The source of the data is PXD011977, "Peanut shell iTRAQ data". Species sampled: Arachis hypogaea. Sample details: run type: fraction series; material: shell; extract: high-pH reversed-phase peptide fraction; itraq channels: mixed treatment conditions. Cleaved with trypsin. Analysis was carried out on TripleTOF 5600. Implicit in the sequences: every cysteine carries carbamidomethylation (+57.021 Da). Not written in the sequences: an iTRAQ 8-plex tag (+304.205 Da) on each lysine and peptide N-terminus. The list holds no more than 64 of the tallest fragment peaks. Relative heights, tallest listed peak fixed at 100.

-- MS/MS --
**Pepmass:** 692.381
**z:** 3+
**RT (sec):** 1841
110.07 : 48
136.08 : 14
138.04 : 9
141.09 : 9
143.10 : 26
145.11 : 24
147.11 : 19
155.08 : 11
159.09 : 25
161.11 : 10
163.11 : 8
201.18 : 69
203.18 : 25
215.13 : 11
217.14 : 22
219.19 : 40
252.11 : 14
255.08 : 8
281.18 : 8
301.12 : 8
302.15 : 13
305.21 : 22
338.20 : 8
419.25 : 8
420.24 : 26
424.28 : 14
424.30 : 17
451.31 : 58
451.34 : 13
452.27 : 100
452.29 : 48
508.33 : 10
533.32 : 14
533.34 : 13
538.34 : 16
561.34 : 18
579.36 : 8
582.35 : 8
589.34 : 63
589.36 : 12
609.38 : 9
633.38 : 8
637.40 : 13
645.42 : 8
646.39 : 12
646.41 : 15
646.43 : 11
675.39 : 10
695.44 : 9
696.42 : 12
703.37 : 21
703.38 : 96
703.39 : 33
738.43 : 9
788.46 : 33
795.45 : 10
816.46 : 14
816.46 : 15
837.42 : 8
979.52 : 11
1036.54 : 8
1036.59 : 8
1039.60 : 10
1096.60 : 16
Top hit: FHNIYGPFGTWK - 0.99
Chemical formula: C87[13C]14H143N23[15N]2O22
Calculated monoisotopic mass: 2074.1250 Da
Intensity explained: 44%
Bonds covered: 10 of 11
Neutral mass: 2074.121 Da
What each peak is: b(1) (452.27) | b(3) (703.38) | b(2) (589.34) | y(1) (451.31) | Imm-H (110.07) | Imm-W (159.09) | a(2) (561.34) | y(7) (1096.60) | b(4) (816.46) | a(1) (424.28) | Imm-Y (136.08) | int(HN) (252.11) | int(GPF) (302.15) | y(2) (637.40) | b(5) (979.52) | y(4) (795.45) | a(3) (675.39) | y(6) (1039.60) | y(3) (738.43) | b(6) (1036.54)